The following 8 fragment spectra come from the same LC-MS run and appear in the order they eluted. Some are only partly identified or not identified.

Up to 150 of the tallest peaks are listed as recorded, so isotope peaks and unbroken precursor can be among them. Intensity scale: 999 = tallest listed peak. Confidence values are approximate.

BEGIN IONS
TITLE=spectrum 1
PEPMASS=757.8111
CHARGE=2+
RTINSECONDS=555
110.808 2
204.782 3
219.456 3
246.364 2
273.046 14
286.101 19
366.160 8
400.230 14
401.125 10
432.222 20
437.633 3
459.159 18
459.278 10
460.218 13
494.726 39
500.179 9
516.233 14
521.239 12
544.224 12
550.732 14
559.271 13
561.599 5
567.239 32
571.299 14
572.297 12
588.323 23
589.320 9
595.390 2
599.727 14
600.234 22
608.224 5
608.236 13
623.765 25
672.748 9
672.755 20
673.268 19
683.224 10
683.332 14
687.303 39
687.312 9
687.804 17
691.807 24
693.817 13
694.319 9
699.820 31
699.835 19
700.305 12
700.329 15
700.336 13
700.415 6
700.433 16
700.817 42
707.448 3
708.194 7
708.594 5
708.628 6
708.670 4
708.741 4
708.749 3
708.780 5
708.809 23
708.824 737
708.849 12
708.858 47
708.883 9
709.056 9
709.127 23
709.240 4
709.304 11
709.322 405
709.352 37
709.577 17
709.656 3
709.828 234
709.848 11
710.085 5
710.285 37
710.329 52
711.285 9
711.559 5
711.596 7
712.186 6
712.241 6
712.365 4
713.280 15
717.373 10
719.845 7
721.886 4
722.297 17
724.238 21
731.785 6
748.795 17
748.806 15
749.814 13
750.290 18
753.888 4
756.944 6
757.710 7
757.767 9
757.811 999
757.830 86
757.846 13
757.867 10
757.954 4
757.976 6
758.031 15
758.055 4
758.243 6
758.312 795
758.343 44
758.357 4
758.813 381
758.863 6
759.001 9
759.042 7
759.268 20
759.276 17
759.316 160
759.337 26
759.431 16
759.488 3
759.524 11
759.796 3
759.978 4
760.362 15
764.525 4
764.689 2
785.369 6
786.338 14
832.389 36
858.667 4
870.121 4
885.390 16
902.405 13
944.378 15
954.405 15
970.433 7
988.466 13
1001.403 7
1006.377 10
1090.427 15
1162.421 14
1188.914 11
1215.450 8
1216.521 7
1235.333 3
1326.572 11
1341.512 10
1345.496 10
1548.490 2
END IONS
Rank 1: AVEES(+79.97)SDEERQR (prob. 0.65); AVEESS(+79.97)DEERQR (prob. 0.30)
The site of the modification is ambiguous.
Protein: HIRA-interacting protein 3 (HIRIP3, Q9BW71)
Species: Homo sapiens
Fragment matches for the leading candidate:
459.278: y3
588.323: y4
717.373: y5
832.389: y6
460.218: y7²⁺
1215.450: y9
608.236: y9²⁺
672.755: y10²⁺
722.297: y11²⁺
683.224: b6
571.299: y4-NH3
902.405: y7-NH3
494.726: y8-H3PO4²⁺
599.727: y9-NH3²⁺
623.765: y10-H3PO4²⁺
713.280: y11-H2O²⁺
708.824: precursor-H3PO4²⁺
748.806: precursor-H2O²⁺
757.811: precursor²⁺

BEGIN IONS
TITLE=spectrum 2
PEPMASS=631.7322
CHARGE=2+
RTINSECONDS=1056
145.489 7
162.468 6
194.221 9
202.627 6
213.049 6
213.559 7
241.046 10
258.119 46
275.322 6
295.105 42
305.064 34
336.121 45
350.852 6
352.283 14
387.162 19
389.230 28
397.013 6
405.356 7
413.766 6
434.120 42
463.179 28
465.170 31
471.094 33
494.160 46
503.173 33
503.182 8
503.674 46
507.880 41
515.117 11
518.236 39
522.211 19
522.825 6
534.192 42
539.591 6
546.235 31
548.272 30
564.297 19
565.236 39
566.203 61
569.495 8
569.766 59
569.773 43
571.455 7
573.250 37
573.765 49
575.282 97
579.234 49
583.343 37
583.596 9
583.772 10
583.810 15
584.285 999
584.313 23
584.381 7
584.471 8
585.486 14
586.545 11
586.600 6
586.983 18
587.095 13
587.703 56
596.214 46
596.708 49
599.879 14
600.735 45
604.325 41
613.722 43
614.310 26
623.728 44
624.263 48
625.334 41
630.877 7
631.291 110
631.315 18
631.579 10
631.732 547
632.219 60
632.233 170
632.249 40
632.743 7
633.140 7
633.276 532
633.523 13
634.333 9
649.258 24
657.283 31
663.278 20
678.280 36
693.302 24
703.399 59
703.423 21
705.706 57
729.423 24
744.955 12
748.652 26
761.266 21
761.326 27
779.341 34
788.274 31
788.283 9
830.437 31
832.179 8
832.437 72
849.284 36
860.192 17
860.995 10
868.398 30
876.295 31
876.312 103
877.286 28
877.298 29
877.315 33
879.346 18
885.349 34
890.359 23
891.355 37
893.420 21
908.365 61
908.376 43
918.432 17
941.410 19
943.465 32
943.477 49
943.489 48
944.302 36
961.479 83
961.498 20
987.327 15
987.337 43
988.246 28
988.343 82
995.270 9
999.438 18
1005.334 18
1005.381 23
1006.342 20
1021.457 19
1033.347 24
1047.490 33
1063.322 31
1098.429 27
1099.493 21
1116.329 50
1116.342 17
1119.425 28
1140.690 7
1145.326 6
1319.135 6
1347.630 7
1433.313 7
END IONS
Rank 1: AWEDY(+79.97)Y(+79.97)KK (prob. 0.90)
Modified residues: phosphorylation on Y5 and phosphorylation on Y6
Formula: C53H73N11O21P2
Calculated monoisotopic mass: 1261.4458 Da
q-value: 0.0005
Protein: Far upstream element-binding protein 3 (FUBP3, Q96I24)
Species: Homo sapiens
Fragment matches:
518.236: y3
761.266: y4
876.295: y5
1005.334: y6
503.173: y6²⁺
596.214: y7²⁺
258.119: b2
387.162: b3
988.246: b6
1116.342: b7
987.327: y6-H2O
494.160: y6-H2O²⁺
587.703: y7-NH3²⁺
631.732: precursor²⁺
632.233: precursor²⁺ M+1
877.298: y5 M+1
1006.342: y6 M+1

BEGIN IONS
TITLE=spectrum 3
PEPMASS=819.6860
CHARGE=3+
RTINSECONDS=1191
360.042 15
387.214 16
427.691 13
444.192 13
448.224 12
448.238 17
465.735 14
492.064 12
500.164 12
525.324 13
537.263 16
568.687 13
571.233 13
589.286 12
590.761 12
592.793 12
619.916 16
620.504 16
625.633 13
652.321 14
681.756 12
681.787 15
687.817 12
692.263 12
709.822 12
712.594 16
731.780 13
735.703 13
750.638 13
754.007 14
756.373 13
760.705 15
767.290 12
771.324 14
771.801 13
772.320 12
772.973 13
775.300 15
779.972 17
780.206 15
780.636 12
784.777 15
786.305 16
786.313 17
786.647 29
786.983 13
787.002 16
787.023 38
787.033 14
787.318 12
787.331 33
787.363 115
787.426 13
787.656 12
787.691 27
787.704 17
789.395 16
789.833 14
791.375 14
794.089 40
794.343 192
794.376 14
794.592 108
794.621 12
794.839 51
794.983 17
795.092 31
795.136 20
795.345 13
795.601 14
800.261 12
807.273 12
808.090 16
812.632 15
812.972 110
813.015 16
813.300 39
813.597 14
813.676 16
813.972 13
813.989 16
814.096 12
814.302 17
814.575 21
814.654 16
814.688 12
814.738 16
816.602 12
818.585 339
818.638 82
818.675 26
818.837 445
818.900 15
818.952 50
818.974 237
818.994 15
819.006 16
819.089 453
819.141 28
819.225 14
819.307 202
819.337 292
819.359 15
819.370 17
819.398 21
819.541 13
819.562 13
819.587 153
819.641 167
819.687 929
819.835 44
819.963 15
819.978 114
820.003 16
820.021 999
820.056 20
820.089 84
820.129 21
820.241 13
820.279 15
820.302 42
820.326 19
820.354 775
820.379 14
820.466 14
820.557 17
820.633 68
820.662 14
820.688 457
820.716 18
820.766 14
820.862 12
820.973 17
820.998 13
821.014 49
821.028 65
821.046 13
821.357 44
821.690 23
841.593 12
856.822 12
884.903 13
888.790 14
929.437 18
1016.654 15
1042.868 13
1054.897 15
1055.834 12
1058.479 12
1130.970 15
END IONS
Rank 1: VPAQC(+57.02)TVPSHPQST(+79.97)PVHS(+79.97)PDR (prob. 0.65); VPAQC(+57.02)TVPSHPQS(+79.97)TPVHS(+79.97)PDR (prob. 0.20); anything else (prob. 0.15)
The site of the modification is ambiguous.
Protein: DNA helicase MCM9 (MCM9, Q9NXL9)
Species: Homo sapiens
Fragment matches for the leading candidate:
444.192: y7²⁺
1130.970: y19²⁺
756.373: b7
789.395: y7-H3PO4
681.756: y11-H2O²⁺
787.023: precursor-H3PO4³⁺
813.676: precursor-H2O³⁺
819.687: precursor³⁺

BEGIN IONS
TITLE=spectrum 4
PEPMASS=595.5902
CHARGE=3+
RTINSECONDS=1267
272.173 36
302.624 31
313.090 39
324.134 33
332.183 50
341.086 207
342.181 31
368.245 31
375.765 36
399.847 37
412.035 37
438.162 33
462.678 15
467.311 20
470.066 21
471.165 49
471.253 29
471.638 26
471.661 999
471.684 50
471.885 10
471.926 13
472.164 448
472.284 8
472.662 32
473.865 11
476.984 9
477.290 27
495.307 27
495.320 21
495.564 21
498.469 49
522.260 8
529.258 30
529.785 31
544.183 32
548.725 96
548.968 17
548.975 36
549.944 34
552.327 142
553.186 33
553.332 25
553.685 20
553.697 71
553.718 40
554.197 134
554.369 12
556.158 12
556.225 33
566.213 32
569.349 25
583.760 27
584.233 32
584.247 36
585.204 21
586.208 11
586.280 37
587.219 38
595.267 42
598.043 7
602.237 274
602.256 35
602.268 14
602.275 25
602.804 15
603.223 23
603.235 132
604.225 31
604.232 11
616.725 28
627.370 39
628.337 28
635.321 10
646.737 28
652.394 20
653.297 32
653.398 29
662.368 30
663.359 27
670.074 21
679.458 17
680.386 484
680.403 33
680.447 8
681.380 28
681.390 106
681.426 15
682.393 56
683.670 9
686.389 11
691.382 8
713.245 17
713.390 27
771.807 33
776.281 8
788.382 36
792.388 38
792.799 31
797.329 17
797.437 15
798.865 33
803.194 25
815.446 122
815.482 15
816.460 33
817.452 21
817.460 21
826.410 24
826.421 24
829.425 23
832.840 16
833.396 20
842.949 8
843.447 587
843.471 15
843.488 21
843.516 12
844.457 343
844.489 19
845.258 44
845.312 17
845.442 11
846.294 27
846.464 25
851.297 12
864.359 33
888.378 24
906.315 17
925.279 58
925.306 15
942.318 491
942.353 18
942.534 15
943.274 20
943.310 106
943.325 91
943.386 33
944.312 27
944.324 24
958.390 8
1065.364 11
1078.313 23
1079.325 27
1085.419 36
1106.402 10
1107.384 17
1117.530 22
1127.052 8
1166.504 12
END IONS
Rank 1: RPIQGQYPY(+79.97)PY(+79.97)SR (prob. 0.99)
Modified residues: phosphorylation on Y9 and phosphorylation on Y11
Formula: C75H111N21O26P2
Calculated monoisotopic mass: 1783.7484 Da
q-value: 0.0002
Protein: AT-rich interactive domain-containing protein 1B (ARID1B, Q8NFD5)
Species: Homo sapiens
Fragment matches:
602.237: y4
845.258: y5
942.318: y6
471.661: y6²⁺
553.186: y7²⁺
495.307: b4
552.327: b5
680.386: b6
843.447: b7
584.233: y4-H2O
585.204: y4-NH3
925.279: y6-NH3
544.183: y7-H2O²⁺
477.290: b4-H2O
662.368: b6-H2O
663.359: b6-NH3
332.183: b6-NH3²⁺
826.421: b7-NH3
1166.504: b9-NH3
583.760: b9-NH3²⁺
797.329: b12-NH3²⁺
467.311: a4
652.394: a6
553.332: b5 M+1
553.685: y7²⁺ M+1
586.208: y4-NH3 M+1

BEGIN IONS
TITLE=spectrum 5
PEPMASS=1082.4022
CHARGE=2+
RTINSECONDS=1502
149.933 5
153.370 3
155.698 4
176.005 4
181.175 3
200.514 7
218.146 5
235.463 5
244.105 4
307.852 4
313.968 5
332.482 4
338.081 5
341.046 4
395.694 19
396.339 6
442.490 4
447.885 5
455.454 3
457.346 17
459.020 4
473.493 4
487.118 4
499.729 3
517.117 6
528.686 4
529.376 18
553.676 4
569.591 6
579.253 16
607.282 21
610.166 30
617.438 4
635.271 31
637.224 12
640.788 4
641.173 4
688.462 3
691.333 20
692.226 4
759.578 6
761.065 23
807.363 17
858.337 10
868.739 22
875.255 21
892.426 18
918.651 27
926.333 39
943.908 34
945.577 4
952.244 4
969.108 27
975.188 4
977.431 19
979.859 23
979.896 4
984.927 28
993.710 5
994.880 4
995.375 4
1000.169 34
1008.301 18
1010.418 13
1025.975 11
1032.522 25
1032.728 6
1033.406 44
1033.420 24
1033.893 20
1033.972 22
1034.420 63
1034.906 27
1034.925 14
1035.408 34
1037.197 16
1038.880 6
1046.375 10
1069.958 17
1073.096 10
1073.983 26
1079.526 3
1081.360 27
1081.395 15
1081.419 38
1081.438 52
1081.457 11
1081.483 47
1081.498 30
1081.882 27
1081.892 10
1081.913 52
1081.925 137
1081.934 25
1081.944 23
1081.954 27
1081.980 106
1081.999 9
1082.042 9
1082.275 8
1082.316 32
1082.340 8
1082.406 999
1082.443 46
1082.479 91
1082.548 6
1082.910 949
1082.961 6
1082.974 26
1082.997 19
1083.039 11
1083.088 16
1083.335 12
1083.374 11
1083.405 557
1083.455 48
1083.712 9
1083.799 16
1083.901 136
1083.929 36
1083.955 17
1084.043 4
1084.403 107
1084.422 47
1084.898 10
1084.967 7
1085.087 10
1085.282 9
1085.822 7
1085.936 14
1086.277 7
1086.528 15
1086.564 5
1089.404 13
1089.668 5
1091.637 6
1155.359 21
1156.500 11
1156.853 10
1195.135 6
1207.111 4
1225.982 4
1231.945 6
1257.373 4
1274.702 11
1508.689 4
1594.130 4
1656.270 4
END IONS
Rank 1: RVSS(+79.97)S(+79.97)ESDFSDAEGGMQSK (prob. 0.20); RVS(+79.97)SS(+79.97)ESDFSDAEGGMQSK (prob. 0.10); RVS(+79.97)S(+79.97)SESDFSDAEGGMQSK (prob. 0.10); RVSSS(+79.97)ES(+79.97)DFSDAEGGMQSK (prob. 0.05); anything else (prob. 0.55)
The site of the modification is ambiguous.
Fragment matches for the leading candidate:
607.282: y6
807.363: y8
1156.500: y11
1008.301: b8
1155.359: b9
875.255: b7-H2O
1033.406: precursor-H3PO4²⁺

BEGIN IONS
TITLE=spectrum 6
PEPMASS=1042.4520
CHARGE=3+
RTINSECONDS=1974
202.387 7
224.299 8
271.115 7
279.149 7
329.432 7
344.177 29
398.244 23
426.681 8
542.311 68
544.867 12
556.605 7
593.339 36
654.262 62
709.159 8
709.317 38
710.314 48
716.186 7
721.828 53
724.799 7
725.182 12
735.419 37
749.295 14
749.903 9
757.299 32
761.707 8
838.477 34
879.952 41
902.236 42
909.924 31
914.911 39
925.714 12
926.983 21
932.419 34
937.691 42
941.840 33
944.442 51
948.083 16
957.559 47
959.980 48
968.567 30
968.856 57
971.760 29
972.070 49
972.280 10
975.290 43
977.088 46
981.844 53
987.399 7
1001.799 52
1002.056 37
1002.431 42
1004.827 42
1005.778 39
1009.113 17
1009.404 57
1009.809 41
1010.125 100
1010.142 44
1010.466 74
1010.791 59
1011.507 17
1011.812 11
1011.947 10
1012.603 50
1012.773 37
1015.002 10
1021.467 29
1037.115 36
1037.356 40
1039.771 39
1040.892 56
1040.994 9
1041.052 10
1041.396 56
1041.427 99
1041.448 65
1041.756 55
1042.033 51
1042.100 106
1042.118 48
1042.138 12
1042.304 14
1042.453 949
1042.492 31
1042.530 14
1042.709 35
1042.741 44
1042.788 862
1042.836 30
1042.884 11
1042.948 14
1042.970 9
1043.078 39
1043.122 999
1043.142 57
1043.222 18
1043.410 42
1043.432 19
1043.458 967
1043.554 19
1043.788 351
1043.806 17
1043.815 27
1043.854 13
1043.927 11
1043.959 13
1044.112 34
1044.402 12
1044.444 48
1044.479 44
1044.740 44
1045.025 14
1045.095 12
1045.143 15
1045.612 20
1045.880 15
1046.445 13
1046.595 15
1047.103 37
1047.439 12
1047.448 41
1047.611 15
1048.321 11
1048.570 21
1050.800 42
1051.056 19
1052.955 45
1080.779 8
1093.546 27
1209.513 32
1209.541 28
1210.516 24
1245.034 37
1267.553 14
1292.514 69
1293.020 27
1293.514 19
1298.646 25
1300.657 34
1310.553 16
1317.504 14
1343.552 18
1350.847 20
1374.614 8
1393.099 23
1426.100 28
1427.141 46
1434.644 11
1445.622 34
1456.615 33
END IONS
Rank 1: TLEVVS(+79.97)PSQSVTGSAGHTPYYQS(+79.97)PTDEK (prob. 0.30); TLEVVSPSQSVTGSAGHT(+79.97)PYYQS(+79.97)PTDEK (prob. 0.05); anything else (prob. 0.65)
The site of the modification is ambiguous.
Fragment matches for the leading candidate:
654.262: y10²⁺
1052.955: y19²⁺
1292.514: y23²⁺
344.177: b3
542.311: b5
709.317: b6
1021.467: b9
909.924: b18²⁺
1209.541: y10-H3PO4
1434.644: b14-H2O
1009.809: precursor-H3PO4³⁺
1042.453: precursor³⁺
1010.142: precursor-H3PO4³⁺ M+1
1293.020: y23²⁺ M+1
1293.514: y23²⁺ M+2

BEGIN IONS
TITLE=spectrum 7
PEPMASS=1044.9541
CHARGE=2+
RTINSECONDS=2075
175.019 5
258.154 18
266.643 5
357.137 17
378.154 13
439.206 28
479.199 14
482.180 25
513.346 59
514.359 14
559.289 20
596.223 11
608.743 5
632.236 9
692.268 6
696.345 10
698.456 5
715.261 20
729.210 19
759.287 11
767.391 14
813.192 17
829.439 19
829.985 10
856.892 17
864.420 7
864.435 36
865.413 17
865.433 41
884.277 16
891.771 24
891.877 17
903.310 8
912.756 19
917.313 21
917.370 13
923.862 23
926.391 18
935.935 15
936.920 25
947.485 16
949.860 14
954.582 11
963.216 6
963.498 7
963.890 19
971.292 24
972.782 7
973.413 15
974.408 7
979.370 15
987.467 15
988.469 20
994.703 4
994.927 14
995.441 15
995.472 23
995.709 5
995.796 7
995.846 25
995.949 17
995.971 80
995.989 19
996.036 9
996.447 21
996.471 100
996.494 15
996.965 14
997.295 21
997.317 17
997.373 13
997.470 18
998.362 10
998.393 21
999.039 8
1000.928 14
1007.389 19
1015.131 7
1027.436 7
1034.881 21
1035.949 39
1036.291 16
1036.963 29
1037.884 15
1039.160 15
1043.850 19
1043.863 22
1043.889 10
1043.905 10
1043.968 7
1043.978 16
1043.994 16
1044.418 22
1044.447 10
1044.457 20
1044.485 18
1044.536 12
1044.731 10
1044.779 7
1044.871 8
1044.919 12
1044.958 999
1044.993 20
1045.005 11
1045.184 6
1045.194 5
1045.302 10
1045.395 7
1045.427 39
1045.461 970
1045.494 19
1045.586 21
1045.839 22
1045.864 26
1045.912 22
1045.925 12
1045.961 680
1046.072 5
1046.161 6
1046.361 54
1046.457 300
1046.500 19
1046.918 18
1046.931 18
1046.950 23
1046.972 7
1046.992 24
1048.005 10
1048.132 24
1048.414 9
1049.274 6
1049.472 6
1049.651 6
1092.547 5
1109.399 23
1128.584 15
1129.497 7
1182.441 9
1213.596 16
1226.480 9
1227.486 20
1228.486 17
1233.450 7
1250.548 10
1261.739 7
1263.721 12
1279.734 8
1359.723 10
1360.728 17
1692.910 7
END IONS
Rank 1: SMGTGDT(+79.97)PGLEVPSS(+79.97)PLRK (prob. 0.50); S(+79.97)MGTGDTPGLEVPSS(+79.97)PLRK (prob. 0.45)
The site of the modification is ambiguous.
Protein: Zinc finger C3HC-type protein 1 (ZC3HC1, Q86WB0)
Species: Homo sapiens
Fragment matches for the leading candidate:
513.346: y4
767.391: y6
864.435: y7
963.498: y8
1092.547: y9
1359.723: y12
856.892: y15²⁺
935.935: y17²⁺
884.277: b9
997.373: b10
1261.739: y12-H3PO4
632.236: b7-H3PO4
979.370: b10-H2O
995.971: precursor-H3PO4²⁺
1035.949: precursor-H2O²⁺
1044.958: precursor²⁺

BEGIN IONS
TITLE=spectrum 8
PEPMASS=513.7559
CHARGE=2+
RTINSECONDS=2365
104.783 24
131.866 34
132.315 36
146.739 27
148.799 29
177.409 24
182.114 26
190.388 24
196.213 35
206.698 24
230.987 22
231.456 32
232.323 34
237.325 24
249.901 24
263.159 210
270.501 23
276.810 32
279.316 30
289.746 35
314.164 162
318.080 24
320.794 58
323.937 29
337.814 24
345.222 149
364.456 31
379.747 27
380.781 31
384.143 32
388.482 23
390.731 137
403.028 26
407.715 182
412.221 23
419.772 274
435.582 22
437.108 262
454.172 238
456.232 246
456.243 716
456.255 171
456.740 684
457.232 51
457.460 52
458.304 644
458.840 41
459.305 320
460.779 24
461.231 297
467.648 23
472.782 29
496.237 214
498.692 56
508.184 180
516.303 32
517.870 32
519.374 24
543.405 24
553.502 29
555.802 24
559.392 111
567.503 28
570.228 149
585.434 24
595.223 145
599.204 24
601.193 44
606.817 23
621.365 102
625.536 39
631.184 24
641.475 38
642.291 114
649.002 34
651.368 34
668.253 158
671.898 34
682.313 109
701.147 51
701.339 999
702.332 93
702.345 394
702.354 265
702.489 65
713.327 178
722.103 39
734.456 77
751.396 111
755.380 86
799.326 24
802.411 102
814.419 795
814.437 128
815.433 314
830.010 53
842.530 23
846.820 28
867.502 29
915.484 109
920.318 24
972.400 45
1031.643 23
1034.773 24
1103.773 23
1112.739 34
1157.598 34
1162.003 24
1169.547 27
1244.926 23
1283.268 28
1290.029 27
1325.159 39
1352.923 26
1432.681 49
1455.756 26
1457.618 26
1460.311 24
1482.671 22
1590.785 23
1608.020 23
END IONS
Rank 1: DPLY(+79.97)IGLR (prob. 0.99)
Modified residues: phosphorylation on Y4
Formula: C44H72N11O15P
Calculated monoisotopic mass: 1025.4947 Da
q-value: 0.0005
Protein: NADP-dependent malic enzyme (ME1, P48163)
Species: Homo sapiens
Fragment matches:
345.222: y3
458.304: y4
701.339: y5
814.419: y6
407.715: y6²⁺
456.243: y7²⁺
454.172: int. PLY(+79.97)
459.305: y4 M+1
702.345: y5 M+1

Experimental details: This sample is of Homo sapiens origin. Experimental condition: strain: HEK293T; material: cell lysate; extract: TiO2 phosphopeptide enrichment. The peptides come from proteins digested with trypsin.